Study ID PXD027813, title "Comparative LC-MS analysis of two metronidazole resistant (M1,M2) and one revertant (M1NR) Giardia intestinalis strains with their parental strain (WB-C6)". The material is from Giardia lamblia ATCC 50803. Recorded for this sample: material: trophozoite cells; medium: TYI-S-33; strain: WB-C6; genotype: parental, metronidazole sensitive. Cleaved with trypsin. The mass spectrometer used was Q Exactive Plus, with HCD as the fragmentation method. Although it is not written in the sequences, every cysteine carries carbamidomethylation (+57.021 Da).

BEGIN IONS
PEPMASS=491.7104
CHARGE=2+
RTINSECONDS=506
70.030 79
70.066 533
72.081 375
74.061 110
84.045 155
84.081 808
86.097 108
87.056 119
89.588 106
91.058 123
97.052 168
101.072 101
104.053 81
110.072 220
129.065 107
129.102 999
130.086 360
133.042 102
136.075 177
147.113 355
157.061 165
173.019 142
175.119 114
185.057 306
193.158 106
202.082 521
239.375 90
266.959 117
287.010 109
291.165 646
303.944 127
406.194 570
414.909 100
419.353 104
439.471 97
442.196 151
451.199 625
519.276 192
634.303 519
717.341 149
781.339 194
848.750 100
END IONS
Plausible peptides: {"SNM(ox)DIDGSK": "99%"}
PTMs: oxidation on M3 | Molecular formula: C37H63N11O18S | Intensity explained: 57% | Cleavages seen: 6 of 8 | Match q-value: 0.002 | Taxon: Giardia intestinalis | Measured neutral mass: 981.406 Da | Order taken from the database: S1-N2, G7-S8
Assignments:
147.113	y1
291.165	y3
406.194	y4
519.276	y5
634.303	y6
781.339	y7
202.082	b2
129.102	y1-18
130.086	y1-17
717.341	y7-64
185.057	b2-17
84.081	K-17 immonium
86.097	L/I immonium
87.056	N immonium
104.053	M immonium